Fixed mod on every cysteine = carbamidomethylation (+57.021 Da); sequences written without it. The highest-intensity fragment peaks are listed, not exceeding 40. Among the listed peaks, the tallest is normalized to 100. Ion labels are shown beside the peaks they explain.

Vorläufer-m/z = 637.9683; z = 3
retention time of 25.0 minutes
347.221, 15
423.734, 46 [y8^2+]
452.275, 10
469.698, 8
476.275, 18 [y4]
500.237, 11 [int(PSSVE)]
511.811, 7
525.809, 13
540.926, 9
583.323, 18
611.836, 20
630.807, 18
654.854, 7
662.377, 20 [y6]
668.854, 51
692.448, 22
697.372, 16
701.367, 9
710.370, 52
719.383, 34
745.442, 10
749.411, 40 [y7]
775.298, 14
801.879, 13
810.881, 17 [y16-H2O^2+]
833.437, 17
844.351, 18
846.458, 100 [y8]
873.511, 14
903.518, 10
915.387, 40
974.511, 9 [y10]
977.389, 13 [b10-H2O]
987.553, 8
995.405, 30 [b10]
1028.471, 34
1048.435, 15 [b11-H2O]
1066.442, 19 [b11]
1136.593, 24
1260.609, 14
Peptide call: SSVPSNNIDGAPSSVELSK plus an aluminium ion in place of three protons (+23.958 Da), site not determined [toss-up]
Observed mass: 1910.883 Da

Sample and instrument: Material from Arabidopsis thaliana was analysed. In vivo substrate trapping of the chloroplast chaperone CLPC1 in Arabidopsis thaliana. Rosette leaf extracts from plants expressing STREPII-tagged CLPC1 wild type or a Walker B trap mutant were affinity purified and analysed by gel-slice LC-MS/MS to find enriched interactors. Proteins were digested with trypsin. The data come from Q Exactive.